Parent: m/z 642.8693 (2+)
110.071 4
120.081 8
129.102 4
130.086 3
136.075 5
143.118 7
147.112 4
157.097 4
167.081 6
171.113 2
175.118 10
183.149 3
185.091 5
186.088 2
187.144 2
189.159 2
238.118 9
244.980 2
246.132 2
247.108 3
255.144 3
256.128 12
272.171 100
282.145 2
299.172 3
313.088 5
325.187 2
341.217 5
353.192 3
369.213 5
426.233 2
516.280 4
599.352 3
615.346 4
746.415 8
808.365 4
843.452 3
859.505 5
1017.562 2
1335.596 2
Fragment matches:
175.118  y1 +R
272.171  y2 +P
599.352  y5 +VID
746.415  y6 +F
859.505  y7 +L
1017.562  y9 +SA
171.113  b2 +GL
426.233  b5 +PSA
255.144  y2-NH3
143.118  a2
157.097  internal-PS-CO
167.081  internal-PS-H2O
185.091  internal-PS
238.118  internal-PSA-H2O
256.128  internal-PSA
369.213  internal-LPSA
516.280  internal-PSALF
615.346  internal-PSALFV
120.081  immonium F
Candidate: GLPSALFVIDPR
Match probability: 0.99
Share of listed intensity explained: 76%
Residues the ladder does not order: G1-L2, S4-A5, V8-D10

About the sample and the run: Cleaved with trypsin. Spectra from Q Exactive. Fragment m/z values are singly charged equivalents where a charge could be assigned, and as recorded otherwise.